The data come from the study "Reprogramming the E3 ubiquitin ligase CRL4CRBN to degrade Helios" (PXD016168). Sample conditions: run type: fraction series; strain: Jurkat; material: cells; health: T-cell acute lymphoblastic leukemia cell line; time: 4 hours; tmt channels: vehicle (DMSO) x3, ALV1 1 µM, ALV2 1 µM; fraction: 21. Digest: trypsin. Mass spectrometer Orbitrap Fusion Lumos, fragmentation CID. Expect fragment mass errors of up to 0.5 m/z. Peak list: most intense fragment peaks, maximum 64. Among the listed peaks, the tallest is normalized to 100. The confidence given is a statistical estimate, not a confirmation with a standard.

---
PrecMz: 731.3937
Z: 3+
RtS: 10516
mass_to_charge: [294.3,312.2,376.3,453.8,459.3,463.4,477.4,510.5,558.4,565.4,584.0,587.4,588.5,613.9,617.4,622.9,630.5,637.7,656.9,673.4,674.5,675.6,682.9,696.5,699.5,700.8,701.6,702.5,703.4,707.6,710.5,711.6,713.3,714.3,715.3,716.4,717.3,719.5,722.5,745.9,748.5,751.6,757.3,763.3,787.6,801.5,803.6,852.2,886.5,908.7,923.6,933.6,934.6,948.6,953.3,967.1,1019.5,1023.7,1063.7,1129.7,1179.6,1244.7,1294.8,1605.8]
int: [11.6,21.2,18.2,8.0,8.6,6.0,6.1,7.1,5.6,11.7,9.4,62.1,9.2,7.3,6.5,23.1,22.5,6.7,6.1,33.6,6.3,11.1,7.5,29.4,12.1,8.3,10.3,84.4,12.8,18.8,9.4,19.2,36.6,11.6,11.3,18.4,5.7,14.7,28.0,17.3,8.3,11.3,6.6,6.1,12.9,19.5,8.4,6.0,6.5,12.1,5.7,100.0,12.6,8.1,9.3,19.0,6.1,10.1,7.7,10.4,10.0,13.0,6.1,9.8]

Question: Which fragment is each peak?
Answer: y1 (376.3), y3 (587.4), y3++ (294.3), y4 (702.5), y5 (801.5), y6 (948.6), y7 (1063.7), y9++ (630.5), y12++ (787.6), b4 (748.5), b6 (933.6), b8 (1129.7), b8++ (565.4), b9 (1244.7), b9++ (622.9), b10++ (696.5), b11++ (745.9), b12 (1605.8), b12++ (803.6), b9-H2O++ (613.9), y3 isotope (588.5), y4 isotope (703.4), b6 isotope (934.6)

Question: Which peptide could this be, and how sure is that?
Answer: {"(+229.16)-IEFEGQPVDFVDPNK(+229.16)": "confident, 99%"}

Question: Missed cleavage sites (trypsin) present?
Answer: There are none.

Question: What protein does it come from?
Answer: Carbamoyl-phosphate synthase [ammonia], mitochondrial (CPS1, P31327), residues 183 to 197.

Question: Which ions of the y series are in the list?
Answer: y1, y3, y4, y5, y6, y7, y9 and y12.

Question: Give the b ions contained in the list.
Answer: b4, b6, b8, b9, b10, b11 and b12.